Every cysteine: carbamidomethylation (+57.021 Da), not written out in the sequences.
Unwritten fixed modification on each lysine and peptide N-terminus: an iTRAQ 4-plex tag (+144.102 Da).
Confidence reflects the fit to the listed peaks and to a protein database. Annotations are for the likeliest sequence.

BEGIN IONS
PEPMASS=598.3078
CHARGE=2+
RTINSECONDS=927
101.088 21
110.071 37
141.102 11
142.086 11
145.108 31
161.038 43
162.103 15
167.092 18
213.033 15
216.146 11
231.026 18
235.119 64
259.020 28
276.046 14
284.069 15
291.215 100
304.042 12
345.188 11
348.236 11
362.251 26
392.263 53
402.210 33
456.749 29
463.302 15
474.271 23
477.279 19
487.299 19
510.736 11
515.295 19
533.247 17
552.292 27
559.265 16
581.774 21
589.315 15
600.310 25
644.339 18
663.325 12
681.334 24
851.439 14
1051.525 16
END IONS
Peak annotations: 291.215 = y1 +K | 392.263 = y2 +T | 552.292 = y3 +C | 681.334 = y4 +E | 851.439 = y6 +GL | 216.146 = b1 +A | 345.188 = b2 +E | 402.210 = b3 +G | 515.295 = b4 +L | 644.339 = b5 +E | 663.325 = y4-H2O | 487.299 = a4 | 589.315 = parent-H2O 2+ | 145.108 = tag ion
Best match: AEGLECTK - 90%
Modified residues: only the fixed ones
Chemical formula: C44[13C]6H86N12[15N]2O17S
Calculated monoisotopic mass: 1194.6158 Da
Mass error: -12.3 ppm
Cleavages seen: 7 of 7
Source protein: von Willebrand factor (VWF, P04275)
Location: 783-790
Taxon: Homo sapiens
Order not fixed by the main ion series: none

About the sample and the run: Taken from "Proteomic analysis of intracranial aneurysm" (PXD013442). Sample: Homo sapiens. Protease: trypsin. How were the spectra acquired? On LTQ Orbitrap, using HCD.